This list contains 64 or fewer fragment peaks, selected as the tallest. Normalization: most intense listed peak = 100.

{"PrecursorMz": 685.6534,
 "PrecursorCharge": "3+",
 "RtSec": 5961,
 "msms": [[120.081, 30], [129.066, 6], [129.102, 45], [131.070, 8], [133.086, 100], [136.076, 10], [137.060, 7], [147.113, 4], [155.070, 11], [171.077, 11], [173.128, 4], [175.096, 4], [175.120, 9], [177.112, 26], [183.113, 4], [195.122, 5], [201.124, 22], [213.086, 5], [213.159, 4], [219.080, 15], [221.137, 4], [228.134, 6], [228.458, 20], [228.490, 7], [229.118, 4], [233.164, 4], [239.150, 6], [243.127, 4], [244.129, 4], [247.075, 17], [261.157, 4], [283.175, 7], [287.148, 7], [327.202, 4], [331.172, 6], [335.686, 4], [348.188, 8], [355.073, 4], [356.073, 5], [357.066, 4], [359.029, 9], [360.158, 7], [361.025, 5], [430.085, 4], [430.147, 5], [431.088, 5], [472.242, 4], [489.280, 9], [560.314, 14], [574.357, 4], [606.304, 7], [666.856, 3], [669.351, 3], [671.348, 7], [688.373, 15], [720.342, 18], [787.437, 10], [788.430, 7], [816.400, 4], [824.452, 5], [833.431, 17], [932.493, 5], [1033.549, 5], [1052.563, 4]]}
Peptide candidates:
* DMLESPDFSTVLNTCLNR (prob. 90%)
Modifications: none
Formula: C86H139N23O31S2
Calculated monoisotopic mass: 2053.9449 Da
Error: -3.2 ppm
Share of listed intensity explained: 22%
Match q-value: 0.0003
Organism: Homo sapiens
Precursor neutral mass: 2053.938 Da
Stretches of unproven order: D1-M2, E4-S9, T14-N17
Explained peaks: 120.081 is immonium F, 175.120 is y1+, 219.080 is a2+, 247.075 is b2+, 327.202 is internal-VLN, 360.158 is b3+, 606.304 is y5+, 720.342 is y6+, 816.400 is y7-NH3+, 833.431 is y7+, 932.493 is y8+, 1033.549 is y9+

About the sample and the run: The sample was taken from Homo sapiens. Proteins were digested with trypsin. Instrument: Orbitrap Exploris 480 (fragmentation by HCD).